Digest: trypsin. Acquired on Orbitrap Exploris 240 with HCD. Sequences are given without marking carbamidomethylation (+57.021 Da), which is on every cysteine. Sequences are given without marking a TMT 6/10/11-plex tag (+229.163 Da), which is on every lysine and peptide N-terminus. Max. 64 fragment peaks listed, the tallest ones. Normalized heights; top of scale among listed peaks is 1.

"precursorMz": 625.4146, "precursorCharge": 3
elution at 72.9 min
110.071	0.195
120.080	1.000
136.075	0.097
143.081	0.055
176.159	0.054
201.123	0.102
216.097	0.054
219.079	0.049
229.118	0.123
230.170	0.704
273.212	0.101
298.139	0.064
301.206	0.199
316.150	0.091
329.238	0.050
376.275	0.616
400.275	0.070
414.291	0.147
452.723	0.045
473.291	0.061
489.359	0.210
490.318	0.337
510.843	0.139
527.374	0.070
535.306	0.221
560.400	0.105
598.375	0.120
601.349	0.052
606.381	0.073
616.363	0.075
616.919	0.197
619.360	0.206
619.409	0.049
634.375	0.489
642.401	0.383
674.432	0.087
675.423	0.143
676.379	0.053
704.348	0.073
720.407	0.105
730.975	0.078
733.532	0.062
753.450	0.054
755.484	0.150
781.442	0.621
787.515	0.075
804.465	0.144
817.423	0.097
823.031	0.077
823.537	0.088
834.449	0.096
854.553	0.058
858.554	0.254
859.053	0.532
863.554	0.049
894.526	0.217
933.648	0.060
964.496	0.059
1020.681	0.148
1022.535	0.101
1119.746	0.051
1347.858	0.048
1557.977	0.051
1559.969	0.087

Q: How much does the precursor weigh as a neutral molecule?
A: M = (m/z − 1.00728) × 3 = 1873.222 Da.

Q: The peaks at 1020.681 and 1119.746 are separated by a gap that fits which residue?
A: The residue mass of valine (V) is 99.068, which matches the gap of 99.065.

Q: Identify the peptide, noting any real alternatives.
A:
* ALIDIVSSLKK [high, 99%]

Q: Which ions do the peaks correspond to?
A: 376.28 (y1), 733.53 (y2), 933.65 (y4), 1020.68 (y5), 510.84 (y5^2+), 1119.75 (y6), 616.92 (y7^2+), 1347.86 (y8), 674.43 (y8^2+), 730.98 (y9^2+), 787.52 (y10^2+), 301.21 (b1), 414.29 (b2), 527.37 (b3), 642.40 (b4), 755.48 (b5), 854.55 (b6), 273.21 (a1), 619.41 (precursor-H2O^3+), 230.17 (cleaved tag)
Likely interfering peptide: AFSVFLFNTENK (3+, m/z 625.68): 490.32 (y2), 535.31 (b3), 619.36 (y3), 634.38 (b4), 720.41 (y4), 781.44 (b5), 834.45 (y5), 894.53 (b6)